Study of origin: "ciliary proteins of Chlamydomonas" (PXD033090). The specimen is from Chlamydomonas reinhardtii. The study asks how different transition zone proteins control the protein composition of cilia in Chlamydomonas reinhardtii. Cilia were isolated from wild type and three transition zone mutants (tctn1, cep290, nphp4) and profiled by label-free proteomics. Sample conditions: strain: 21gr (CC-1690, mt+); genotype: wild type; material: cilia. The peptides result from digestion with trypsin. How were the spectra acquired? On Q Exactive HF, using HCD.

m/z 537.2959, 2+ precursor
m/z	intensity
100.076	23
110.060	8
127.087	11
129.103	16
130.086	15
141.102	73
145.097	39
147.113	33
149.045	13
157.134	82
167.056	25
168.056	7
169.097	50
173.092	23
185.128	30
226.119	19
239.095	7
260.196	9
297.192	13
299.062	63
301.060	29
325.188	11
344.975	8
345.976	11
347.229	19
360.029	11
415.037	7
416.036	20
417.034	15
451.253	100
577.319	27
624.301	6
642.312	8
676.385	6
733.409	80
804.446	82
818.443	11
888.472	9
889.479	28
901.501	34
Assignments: 147.11 y1 +K; 260.20 y2 +I; 347.23 y3 +S; 577.32 y5 +TE; 676.39 y6 +V; 733.41 y7 +G; 804.45 y8 +A; 901.50 y9 +P; 451.25 y9++; 173.09 b2 +AT; 129.10 y1-H2O; 130.09 y1-NH3; 145.10 a2; 141.10 int PA-CO; 169.10 int PA; 226.12 int PAG; 325.19 int PAGV
Interpretation: ATPAGVTESIK
P(correct): 0.99
Theoretical neutral mass: 1072.5764 Da | Matched intensity: 59% | Protein's organism: Chlamydomonas reinhardtii